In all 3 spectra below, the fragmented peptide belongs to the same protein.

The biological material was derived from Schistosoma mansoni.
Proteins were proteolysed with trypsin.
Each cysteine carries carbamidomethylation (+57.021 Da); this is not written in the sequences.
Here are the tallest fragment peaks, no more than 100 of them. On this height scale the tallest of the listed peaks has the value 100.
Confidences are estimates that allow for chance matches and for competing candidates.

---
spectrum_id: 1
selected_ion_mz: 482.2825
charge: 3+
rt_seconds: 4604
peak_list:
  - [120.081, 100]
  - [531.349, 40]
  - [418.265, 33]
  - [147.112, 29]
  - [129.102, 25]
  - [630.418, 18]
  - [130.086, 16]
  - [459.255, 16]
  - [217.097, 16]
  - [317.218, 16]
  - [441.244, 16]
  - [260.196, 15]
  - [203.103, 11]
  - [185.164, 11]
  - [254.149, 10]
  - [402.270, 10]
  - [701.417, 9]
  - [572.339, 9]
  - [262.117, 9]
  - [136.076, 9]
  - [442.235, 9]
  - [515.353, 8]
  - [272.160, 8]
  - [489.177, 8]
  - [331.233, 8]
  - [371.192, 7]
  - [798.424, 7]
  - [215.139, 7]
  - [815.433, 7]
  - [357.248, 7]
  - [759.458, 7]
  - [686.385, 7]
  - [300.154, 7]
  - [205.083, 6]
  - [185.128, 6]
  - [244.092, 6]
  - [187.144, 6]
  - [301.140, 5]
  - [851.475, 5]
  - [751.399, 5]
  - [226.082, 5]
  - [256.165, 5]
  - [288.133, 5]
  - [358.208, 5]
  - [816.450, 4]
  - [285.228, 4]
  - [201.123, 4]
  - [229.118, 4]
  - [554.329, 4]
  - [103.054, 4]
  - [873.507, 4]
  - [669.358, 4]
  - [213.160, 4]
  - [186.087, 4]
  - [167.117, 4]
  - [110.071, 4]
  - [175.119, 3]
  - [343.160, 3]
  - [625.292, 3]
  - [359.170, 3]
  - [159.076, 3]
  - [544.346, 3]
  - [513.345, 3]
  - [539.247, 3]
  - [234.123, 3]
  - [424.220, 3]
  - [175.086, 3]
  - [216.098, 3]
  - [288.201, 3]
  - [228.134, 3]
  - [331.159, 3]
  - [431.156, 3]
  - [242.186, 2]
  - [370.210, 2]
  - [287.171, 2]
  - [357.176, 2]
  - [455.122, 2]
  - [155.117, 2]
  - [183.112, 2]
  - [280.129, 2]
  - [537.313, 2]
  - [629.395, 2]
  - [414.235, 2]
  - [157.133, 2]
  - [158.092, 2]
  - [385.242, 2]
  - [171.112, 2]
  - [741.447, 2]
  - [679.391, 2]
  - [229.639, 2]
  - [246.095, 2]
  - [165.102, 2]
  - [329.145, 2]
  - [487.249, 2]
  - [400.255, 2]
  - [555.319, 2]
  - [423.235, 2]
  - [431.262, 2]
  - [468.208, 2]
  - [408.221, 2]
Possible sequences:
  KSAATLNEVITGIK (confident, 99%)
Peak assignments:
147.112,y1
260.196,y2
317.218,y3
418.265,y4
531.349,y5
630.418,y6
759.458,y7
873.507,y8
287.171,b3
358.208,b4
459.255,b5
572.339,b6
686.385,b7
129.102,y1-H2O
130.086,y1-NH3
242.186,y2-H2O
400.255,y4-H2O
201.123,y4-NH3²⁺
741.447,y7-H2O
441.244,b5-H2O
554.329,b6-H2O
669.358,b7-NH3
431.262,a5
544.346,a6
254.149,internal ITG-H2O
272.160,internal ITG
331.159,internal SAAT
343.160,internal NEV
357.176,internal LNE
385.242,internal ITGI
Another precursor seems to contribute: FNADIAALK (2+), giving b2 262.117, y3 331.233, y4 402.270, y5 515.353, y7 701.417

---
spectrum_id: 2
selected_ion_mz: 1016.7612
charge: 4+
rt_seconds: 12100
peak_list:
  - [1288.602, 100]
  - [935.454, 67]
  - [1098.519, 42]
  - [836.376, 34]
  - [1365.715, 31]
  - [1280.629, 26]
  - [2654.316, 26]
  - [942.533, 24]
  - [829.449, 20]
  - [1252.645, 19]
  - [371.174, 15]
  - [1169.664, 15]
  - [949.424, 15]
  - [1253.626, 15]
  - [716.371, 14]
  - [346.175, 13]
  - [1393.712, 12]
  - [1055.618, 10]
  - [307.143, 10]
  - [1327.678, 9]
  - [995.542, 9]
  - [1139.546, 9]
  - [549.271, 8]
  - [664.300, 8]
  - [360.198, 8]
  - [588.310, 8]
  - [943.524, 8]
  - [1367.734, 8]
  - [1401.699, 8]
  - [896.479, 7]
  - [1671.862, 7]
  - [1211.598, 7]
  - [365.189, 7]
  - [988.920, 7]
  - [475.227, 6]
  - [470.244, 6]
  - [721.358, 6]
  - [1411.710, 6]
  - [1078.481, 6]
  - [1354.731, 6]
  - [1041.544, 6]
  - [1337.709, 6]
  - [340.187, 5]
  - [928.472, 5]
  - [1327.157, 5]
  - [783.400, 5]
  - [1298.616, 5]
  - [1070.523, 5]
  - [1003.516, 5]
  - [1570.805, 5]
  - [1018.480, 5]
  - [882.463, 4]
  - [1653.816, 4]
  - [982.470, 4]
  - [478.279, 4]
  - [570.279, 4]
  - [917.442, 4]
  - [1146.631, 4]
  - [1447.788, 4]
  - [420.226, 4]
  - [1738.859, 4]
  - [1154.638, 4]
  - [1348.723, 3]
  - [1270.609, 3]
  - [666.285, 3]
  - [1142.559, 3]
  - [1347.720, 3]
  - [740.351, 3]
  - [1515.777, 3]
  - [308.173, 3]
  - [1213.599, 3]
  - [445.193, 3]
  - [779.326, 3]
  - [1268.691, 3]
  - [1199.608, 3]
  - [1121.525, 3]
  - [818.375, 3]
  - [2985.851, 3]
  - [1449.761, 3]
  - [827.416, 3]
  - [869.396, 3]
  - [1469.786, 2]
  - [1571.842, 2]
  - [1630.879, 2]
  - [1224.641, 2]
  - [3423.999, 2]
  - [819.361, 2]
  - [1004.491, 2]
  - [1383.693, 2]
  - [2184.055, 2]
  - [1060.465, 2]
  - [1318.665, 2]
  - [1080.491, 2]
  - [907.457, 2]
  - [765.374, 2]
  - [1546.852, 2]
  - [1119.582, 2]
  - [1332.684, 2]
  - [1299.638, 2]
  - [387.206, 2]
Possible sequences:
  GIHGINEDVYLSLPCLVTSSGISHLIPLELGDDELCK (confident, 99%)
Peak assignments:
307.143,y2
420.226,y3
549.271,y4
664.300,y5
779.326,y6
949.424,y8
475.227,y8²⁺
1078.481,y9
1288.602,y11
1401.699,y12
1738.859,y15
2184.055,y20
1327.157,y24²⁺
1383.693,y25²⁺
308.173,b3
365.189,b4
478.279,b5
721.358,b7
836.376,b8
935.454,b9
1098.519,b10
1211.598,b11
1298.616,b12
1411.710,b13
1060.465,y9-H2O
1270.609,y11-H2O
1318.665,y24-NH3²⁺
818.375,b8-H2O
819.361,b8-NH3
917.442,b9-H2O
1080.491,b10-H2O
1280.629,b12-H2O
1393.712,b13-H2O
907.457,a9
1070.523,a10
340.187,internal PLE
371.174,internal LPC
470.244,internal PCLV

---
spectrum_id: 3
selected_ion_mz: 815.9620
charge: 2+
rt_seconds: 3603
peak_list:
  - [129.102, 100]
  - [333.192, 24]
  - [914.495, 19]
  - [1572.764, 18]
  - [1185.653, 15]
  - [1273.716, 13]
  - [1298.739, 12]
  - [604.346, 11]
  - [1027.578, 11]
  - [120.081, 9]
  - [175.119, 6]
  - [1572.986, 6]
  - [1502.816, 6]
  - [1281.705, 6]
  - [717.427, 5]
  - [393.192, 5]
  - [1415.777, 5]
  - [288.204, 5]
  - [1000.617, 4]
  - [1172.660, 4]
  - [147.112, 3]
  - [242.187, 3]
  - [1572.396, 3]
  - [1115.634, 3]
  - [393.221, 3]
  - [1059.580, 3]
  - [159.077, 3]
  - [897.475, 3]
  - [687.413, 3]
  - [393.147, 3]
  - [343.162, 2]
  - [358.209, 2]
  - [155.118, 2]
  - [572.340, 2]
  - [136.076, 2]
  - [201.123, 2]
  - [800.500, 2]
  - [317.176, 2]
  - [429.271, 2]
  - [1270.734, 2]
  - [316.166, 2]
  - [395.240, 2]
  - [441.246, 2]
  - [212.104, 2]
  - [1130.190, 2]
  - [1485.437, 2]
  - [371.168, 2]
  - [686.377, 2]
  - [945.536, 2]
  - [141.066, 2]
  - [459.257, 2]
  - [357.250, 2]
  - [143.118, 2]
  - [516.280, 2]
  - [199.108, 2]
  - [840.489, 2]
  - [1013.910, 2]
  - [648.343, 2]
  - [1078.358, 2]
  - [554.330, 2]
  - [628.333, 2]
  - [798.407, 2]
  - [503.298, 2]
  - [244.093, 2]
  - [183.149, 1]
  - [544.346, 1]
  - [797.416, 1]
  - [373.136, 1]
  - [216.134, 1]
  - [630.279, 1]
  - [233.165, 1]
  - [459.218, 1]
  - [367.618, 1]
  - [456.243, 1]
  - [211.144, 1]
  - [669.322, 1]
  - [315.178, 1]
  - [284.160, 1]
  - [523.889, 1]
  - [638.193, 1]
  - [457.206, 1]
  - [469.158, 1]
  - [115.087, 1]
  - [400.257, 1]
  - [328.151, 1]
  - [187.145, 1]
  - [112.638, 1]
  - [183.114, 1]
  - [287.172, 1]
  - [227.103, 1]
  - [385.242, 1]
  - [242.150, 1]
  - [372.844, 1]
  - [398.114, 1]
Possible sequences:
  KSAATLNEVITGIKW (confident, 99%)
Peak assignments:
333.192,y2
503.298,y4
604.346,y5
717.427,y6
945.536,y8
1059.580,y9
1172.660,y10
1273.716,y11
1415.777,y13
1502.816,y14
216.134,b2
287.172,b3
358.209,b4
459.257,b5
572.340,b6
686.377,b7
914.495,b9
1027.578,b10
1185.653,b12
1298.739,b13
316.166,y2-NH3
199.108,b2-NH3
441.246,b5-H2O
554.330,b6-H2O
797.416,b8-H2O
798.407,b8-NH3
897.475,b9-NH3
1281.705,b13-NH3
544.346,a6
1270.734,a13
343.162,internal NEV
385.242,internal ITGI
400.257,internal TGIK
456.243,internal LNEV

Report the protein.
L-lactate dehydrogenase (G4VQZ5).

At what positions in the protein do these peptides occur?
GIHGINEDVYLSLPCLVTSSGISHLIPLELGDDELCK (279-315), KSAATLNEVITGIK (318-331), KSAATLNEVITGIKW (318-332).

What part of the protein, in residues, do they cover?
52 of 332 residues (16%).